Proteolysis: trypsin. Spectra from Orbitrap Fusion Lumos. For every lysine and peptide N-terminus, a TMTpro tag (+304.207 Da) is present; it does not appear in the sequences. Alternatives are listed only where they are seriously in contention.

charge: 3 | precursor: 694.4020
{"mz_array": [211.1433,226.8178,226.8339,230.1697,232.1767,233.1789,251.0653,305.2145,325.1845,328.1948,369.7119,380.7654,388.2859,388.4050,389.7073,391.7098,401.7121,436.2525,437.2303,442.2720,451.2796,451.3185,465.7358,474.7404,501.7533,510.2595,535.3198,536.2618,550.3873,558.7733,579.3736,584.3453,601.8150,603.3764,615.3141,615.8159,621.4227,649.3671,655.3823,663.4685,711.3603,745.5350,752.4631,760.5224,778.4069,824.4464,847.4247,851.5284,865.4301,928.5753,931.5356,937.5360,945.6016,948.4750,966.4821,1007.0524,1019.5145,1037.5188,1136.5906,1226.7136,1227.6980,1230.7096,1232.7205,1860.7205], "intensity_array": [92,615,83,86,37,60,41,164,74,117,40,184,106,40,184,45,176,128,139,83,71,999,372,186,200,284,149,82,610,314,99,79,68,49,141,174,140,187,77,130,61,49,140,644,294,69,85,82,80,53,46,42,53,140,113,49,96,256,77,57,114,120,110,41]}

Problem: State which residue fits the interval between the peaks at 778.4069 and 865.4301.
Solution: Between the peaks lies a gap of 87.0232, matching serine (S), for which the residue mass is 87.0320.

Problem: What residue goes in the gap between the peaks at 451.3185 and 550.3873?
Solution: The interval measures 99.0688 and matches valine (V), residue mass 99.0684.

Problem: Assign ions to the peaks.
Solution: y1 +K 451.3185, y2 +V 550.3873, y3 +L 663.4685, y4 +P 760.5224, y4^2+ 380.7654, y6 +GQ 945.6016, b1 +M 436.2525, b2 +V 535.3198, b4 +GG 649.3671, b5 +E 778.4069, b6 +S 865.4301, b7 +T 966.4821, b8 +A 1037.5188, b9 +V 1136.5906, y6-17 928.5753, b6-18 847.4247, b7-18 948.4750, b8-18 1019.5145, internal PL 211.1433, tag ion 305.2145

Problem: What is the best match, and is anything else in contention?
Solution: MVGGESTAVGQPLVK
How sure: 99%

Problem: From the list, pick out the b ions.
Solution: b1, b2, b4, b5, b6, b7, b8 and b9.

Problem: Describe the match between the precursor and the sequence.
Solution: With a calculated m/z of 694.4022, the error comes to -0.3 ppm.

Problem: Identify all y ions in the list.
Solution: y1, y2, y3, y4 and y6.